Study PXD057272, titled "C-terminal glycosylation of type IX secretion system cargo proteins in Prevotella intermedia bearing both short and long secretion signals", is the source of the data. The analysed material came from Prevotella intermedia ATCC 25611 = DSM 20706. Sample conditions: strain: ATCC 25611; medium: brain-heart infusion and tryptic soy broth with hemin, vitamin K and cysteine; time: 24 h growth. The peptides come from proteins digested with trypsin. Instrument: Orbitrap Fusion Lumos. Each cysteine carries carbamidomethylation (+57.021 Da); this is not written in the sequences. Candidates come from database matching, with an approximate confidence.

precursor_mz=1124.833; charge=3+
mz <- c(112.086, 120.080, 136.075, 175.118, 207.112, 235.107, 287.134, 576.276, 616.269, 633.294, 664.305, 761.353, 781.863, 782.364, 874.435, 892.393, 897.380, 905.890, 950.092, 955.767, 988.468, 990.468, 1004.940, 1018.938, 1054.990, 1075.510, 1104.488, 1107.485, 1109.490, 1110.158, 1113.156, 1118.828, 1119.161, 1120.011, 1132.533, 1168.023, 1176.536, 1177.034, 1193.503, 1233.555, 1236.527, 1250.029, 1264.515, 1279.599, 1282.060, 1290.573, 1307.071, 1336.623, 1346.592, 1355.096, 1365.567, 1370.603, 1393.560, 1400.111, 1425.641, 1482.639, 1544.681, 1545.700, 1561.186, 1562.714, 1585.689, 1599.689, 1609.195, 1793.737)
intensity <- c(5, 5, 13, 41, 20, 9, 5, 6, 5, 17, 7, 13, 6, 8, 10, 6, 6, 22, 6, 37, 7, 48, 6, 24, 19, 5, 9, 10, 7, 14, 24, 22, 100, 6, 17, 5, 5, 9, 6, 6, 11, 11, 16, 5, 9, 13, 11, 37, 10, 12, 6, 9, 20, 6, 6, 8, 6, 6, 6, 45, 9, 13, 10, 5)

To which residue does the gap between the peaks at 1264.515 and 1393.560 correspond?
Taking the difference yields 129.045, in agreement with glutamate (E), residue mass 129.043.

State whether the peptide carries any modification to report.
No modification to report.

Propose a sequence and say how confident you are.
AYGTDRENNNEEGGFRPEGFGSNLQGGGSAER
Confidence: 0.99
Close rivals: n/a

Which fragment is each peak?
- 112.09: imm. R-NH3
- 120.08: imm. F
- 136.08: imm. Y
- 175.12: y1
- 207.11: a2
- 235.11: b2
- 287.13: y2-NH3
- 576.28: y6
- 616.27: y7-NH3
- 633.29: y7
- 664.31: b6
- 761.35: y8
- 781.86: y16++
- 782.36: y16++ isotope
- 874.44: y9
- 897.38: b16-NH3++
- 905.89: b16++
- 990.47: y20++
- 1018.94: b18++
- 1054.99: y21++
- 1075.51: y11
- 1118.83: precursor-H2O+++
- 1119.16: precursor-NH3+++
- 1132.53: y12
- 1168.02: y23-NH3++
- 1176.54: y23++
- 1177.03: y23++ isotope
- 1233.56: y24++
- 1236.53: a11
- 1250.03: b23++
- 1264.52: b11
- 1279.60: y13
- 1282.06: y25-NH3++
- 1290.57: y25++
- 1336.62: y14
- 1346.59: y26-NH3++
- 1355.10: y26++
- 1365.57: a12
- 1370.60: b25++
- 1393.56: b12
- 1545.70: y16-NH3
- 1561.19: y30-NH3++
- 1562.71: y16
- 1599.69: b31++
- 1793.74: b16-NH3

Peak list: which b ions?
b2, b6, b11, b12, b16, b18, b23, b25 and b31.

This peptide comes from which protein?
Pseudouridine synthase (CTM62_03555, A0A2D3L5P7), residues 51 to 82; the same sequence is also encoded elsewhere (other genes: 7).